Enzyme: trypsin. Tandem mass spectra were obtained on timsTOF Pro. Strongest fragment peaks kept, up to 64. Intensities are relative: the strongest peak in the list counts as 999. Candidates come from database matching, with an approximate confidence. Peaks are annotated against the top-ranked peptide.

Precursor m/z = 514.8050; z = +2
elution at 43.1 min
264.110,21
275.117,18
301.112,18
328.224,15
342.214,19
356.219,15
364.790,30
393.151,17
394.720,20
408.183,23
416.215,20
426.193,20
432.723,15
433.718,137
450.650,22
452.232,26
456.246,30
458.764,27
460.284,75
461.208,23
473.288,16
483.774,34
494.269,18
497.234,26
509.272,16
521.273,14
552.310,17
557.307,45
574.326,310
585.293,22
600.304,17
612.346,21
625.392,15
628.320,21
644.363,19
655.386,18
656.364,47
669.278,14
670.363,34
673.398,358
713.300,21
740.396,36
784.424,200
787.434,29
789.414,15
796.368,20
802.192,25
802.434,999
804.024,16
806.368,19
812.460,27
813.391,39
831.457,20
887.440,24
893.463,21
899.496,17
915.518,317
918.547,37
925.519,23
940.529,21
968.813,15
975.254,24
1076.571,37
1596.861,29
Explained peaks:
m/z 460.284: y(4)
m/z 574.326: y(5)
m/z 673.398: y(6)
m/z 802.434: y(7)
m/z 915.518: y(8)
m/z 356.219: b(3)
m/z 342.214: y(3)-NH3
m/z 655.386: y(6)-H2O
m/z 656.364: y(6)-NH3
m/z 784.424: y(7)-H2O
m/z 328.224: a(3)
Plausible peptides:
#1 LIEVNTALR | 99%
Mods: none
Chemical formula: C45H81N13O14
Calculated mass: 1027.6026 Da
Share of listed intensity explained: 64%
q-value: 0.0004
Precursor neutral mass: 1027.595 Da
Residues the ladder does not order: T6-R9